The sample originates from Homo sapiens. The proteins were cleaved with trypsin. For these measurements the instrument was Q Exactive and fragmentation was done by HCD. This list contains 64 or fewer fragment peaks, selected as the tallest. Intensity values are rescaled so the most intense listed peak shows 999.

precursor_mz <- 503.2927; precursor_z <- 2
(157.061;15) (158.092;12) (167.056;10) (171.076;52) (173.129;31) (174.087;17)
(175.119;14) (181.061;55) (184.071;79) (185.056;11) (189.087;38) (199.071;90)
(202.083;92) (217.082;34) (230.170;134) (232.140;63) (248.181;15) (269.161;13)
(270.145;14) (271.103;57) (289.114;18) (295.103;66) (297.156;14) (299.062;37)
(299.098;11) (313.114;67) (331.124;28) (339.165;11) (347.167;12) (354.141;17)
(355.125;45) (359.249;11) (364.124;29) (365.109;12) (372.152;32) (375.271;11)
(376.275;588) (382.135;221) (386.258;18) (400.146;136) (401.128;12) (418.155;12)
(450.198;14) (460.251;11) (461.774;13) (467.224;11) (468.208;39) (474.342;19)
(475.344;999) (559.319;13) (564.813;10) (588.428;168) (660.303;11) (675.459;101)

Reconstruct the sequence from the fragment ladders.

With a charge of 2+, the precursor at m/z 503.2927 amounts to 1004.571 Da as a neutral molecule.

The y series is read from the C-terminus and starts from water plus a proton (19.018):
y1 376.275: +357.257 = K(+229.16)
y2 475.344: +99.069 = V
y3 588.428: +113.084 = L/I
y4 675.459: +87.031 = S
What remains between the final y ion and the whole peptide (MH+)? 330.12 = residues not identified by this step

Starting from a proton (1.007), the b series reads from the N-terminus:
b2 217.082: +216.075 = a gap (could be D + T, or E + S, in either order)
b3 331.124: +114.042 = N
b4 418.155: +87.031 = S
End of the b ladder to MH+ - H2O: 569.41 = residues not identified by this step

What the steps support is [216.075]NSLVK[TMT6plex]; they leave the rest open. L is written for L/I.

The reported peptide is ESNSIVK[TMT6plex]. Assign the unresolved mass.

216.075 = ES (calculated 216.075)
Peptide mass: 1004.571 Da (calculated).

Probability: 0.98
Peak assignments: {"174.087": "int(SN-CO)", "184.071": "int(SN-H2O)", "189.087": "a(2)", "199.071": "b(2)-H2O", "202.083": "int(SN)", "217.082": "b(2)", "230.170": "cleaved tag", "271.103": "int(SNS-H2O)", "289.114": "int(SNS)", "313.114": "b(3)-H2O", "331.124": "b(3)", "359.249": "y(1)-NH3", "376.275": "y(1)", "400.146": "b(4)-H2O", "401.128": "b(4)-NH3", "418.155": "b(4)", "475.344": "y(2)", "588.428": "y(3)", "675.459": "y(4)"}